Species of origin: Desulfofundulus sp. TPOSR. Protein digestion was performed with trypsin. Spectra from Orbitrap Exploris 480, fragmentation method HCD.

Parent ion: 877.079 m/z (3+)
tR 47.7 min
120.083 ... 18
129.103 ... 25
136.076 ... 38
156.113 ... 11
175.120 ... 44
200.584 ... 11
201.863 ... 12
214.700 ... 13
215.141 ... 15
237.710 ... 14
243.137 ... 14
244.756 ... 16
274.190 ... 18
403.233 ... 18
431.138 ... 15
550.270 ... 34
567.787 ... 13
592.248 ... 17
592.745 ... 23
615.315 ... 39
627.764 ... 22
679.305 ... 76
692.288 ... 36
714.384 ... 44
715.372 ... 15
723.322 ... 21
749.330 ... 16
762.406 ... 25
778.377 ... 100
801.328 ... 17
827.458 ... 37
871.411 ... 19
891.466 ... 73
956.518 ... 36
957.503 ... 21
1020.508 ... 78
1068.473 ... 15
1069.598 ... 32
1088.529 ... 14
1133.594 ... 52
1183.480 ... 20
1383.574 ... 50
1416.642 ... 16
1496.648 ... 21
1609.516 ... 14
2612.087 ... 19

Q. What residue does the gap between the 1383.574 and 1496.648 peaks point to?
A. Difference 113.074, in line with leucine or isoleucine (L/I) (residue mass 113.084).

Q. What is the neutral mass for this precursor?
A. First m/z − 1.00728, then × 3: 2628.215 Da.

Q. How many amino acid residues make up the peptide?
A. Residues: 22.

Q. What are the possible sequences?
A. {"YMNKADMVDDAELLELVEM[Oxidation]EVR": "99%"}

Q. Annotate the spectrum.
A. 175.120 y1, 274.190 y2, 403.233 y3, 550.270 y4, 679.305 y5, 778.377 y6, 891.466 y7, 1020.508 y8, 1133.594 y9, 723.322 b6, 1183.480 b10, 592.248 b10++, 627.764 b11++, 1383.574 b12, 692.288 b12++, 1496.648 b13, 615.315 y5-CH4SO, 714.384 y6-CH4SO, 1069.598 y9-CH4SO, 715.372 y12-NH3++, 871.411 parent-NH3+++, 215.141 internal-EL-CO, 243.137 internal-EL, 136.076 Imm-Y, 592.745 b10++ isotope

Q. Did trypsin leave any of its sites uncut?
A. Yes; the enzyme missed 1, after K4.

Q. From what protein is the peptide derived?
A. Elongation factor Tu (tuf, A0A1M6M036, Desulfofundulus thermosubterraneus), residues 134 to 155.

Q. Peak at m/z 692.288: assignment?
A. The ion at m/z 692.288 is b12++, corresponding to the first 12 residues (YMNKADMVDDAE), charge 2+.